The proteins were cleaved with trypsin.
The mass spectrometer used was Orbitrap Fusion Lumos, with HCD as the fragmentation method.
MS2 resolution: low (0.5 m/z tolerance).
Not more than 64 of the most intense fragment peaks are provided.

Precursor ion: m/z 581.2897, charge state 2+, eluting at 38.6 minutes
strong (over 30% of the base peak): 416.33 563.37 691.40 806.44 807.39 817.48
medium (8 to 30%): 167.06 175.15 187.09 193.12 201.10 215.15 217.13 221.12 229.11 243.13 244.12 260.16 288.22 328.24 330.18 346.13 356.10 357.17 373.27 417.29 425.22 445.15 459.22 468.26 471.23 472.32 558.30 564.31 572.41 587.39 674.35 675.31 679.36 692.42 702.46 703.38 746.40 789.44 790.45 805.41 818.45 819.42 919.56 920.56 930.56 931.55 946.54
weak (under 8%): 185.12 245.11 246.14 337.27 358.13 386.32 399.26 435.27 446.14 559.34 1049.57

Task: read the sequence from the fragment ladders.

The precursor at m/z 581.2897 with charge 2+ has a neutral mass of 1160.565 Da.

Beginning at water plus a proton (19.018), read the y ions from the C-terminus:
y1 175.15: +156.13 = R
y2 288.22: +113.07 = L/I
y3 416.33: +128.11 = K/Q
y4 563.37: +147.04 = F
y5 691.40: +128.03 = K/Q
y6 806.44: +115.04 = D
y7 919.56: +113.12 = L/I
Last y -> MH+ (whole peptide): 242.01 = a mass that would fit E + L/I, or K/Q + N

b ladder from the N-terminus, baseline proton = 1.007:
b2 243.13: +242.12 = a mass that would fit E + L/I, or K/Q + N
b3 356.10: +112.97 = L/I
b4 471.23: +115.13 = D
b6 746.40: +275.17 = a mass that would fit F + K/Q, or K/Q + M(+15.99)
MH+ minus water minus the last b ion: 397.16 = an unassigned stretch

These steps get as far as [242.12 Da]LD(K/Q)F(K/Q)LR, leaving the gaps open. Read L as L or I.

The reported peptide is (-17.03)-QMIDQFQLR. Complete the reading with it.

242.12: (-17.03)-QM, 242.073 by calculation
The whole peptide comes to 1160.565 Da, against 1160.565 measured.

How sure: 0.99
Assignments:
806.44 → y6
563.37 → y4
691.40 → y5
807.39 → y6 13C
416.33 → y3
564.31 → y4 13C
288.22 → y2
175.15 → y1
789.44 → y6-NH3
674.35 → y5-NH3
356.10 → b3
215.15 → a2
328.24 → a3
471.23 → b4
746.40 → b6
692.42 → y5 13C
919.56 → y7
243.13 → b2
675.31 → y5-NH3 13C
790.45 → y6-NH3 13C
572.41 → p-H2O^2
399.26 → y3-NH3